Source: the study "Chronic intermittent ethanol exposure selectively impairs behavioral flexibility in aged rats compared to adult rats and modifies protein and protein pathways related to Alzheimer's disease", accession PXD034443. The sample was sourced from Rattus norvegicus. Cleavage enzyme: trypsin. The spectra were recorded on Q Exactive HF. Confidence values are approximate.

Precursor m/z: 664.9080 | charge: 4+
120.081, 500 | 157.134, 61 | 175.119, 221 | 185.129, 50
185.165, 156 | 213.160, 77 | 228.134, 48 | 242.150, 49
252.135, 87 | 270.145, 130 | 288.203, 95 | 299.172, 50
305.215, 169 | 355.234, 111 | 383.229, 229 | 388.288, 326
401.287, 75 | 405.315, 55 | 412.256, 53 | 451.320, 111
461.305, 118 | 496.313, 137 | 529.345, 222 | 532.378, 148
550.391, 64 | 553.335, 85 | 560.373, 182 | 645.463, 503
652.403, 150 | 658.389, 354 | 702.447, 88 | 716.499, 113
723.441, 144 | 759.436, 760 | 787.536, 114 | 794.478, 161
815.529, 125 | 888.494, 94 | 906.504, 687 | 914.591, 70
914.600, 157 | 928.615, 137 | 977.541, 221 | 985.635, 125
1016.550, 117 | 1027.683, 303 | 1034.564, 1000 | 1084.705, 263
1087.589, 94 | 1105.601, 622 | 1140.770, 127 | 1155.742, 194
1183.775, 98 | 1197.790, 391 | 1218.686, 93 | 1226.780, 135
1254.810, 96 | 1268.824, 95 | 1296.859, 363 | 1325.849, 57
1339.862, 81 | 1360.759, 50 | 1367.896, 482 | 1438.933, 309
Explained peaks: 175.12 -> y1, 288.20 -> y2, 401.29 -> y3, 529.35 -> y4, 658.39 -> y5, 759.44 -> y6, 906.50 -> y7, 977.54 -> y8, 1034.56 -> y9, 1105.60 -> y10, 1218.69 -> y11, 1360.76 -> y13, 213.16 -> b2, 645.46 -> b3, 914.60 -> b6, 1027.68 -> b7, 1140.77 -> b8, 1197.79 -> b9, 1296.86 -> b10, 1367.90 -> b11, 1438.93 -> b12, 888.49 -> y7-H2O, 1016.55 -> y9-H2O, 1087.59 -> y10-H2O, 185.17 -> a2, 157.13 -> int AI-CO, 185.13 -> int AI, 228.13 -> int GVA, 242.15 -> int QI, 252.14 -> int PTA-H2O, 270.15 -> int PTA, 299.17 -> int GVAA, 355.23 -> int QIL, 383.23 -> int PTAI, 496.31 -> int PTAII, 532.38 -> int VK(+304.21), 553.34 -> int PTAIIG, 702.45 -> int K(+304.21)PTA, 120.08 -> imm F, 305.22 -> tag ion
Candidates, best first: {"LVK(+304.21)PTAIIGVAAIAGAFTEQILR": "very strong, 99%"}
Modified residues: a TMTpro tag on K3 | Formula: C117[13C]7H211N29[15N]2O32 | Error: +0.6 ppm | Intensity explained: 76% | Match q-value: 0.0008 | Observed mass: 2655.603 Da | Stretches of unproven order: L1-V2, P4-A6